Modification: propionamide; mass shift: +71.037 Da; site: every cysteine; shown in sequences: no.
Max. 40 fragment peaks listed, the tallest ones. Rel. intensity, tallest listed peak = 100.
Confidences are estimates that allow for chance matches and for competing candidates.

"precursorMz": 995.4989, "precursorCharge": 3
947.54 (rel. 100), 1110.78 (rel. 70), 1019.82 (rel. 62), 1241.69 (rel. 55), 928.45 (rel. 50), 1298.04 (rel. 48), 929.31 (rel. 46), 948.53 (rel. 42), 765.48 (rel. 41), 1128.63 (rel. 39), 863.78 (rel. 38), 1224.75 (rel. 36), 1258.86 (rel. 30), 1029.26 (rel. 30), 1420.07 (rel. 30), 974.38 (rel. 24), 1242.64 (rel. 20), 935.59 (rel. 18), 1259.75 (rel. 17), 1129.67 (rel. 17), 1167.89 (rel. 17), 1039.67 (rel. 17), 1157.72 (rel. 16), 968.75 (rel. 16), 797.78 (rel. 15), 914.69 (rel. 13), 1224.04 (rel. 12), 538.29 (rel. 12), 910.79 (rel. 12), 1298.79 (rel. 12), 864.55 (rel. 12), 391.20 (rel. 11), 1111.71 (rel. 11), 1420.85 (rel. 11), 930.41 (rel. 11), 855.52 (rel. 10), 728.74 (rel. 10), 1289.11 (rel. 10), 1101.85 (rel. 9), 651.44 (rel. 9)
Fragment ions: 391.20: y3, 538.29: y4, 651.44: y5, 765.48: y6, 863.78: y15++ or b16-H2O++, 914.69: y16++, 928.45: y7, 947.54: b8, 948.53: b8 isotope, 1019.82: y18++, 1029.26: b19++, 1101.85: b20-H2O++, 1110.78: b20++, 1128.63: y9, 1129.67: y9 isotope, 1157.72: b10, 1167.89: b21++, 1241.69: y10, 1242.64: y10 isotope, 1258.86: b11, 1259.75: b11 isotope, 1298.04: b23++, 1420.07: b25++
Call: DLNYDKVVPLTPTSSILEAYNLM[+15.9949]DEK
How sure: 0.90
PTMs: oxidation on M23 | Calculated mass: 2983.4736 Da | Mass error: +0.4 ppm | Intensity explained: 73% | Bonds covered: 11 of 25 | Protein match: inorganic diphosphatase (ppaC, Q18D73) | Location: 69-94 | Measured neutral mass: 2983.475 Da | Residues the ladder does not order: D1-V8, P9-L10, P12-I16, E18-A19, D24-E25

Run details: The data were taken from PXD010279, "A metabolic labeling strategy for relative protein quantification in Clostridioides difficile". The specimen is from Clostridioides difficile 630. Experimental condition: strain: 630Δerm; material: cells; extract: cytosolic protein fraction; medium: brain heart infusion (BHI) complex medium; time: late exponential phase; internal standard: 15N-labelled cells grown on 15N-CDCM. The proteins were cleaved with trypsin. Mass spectrometer: LTQ Orbitrap Velos. Fragmentation method: CID. Fragment m/z values are accurate only to about 0.5.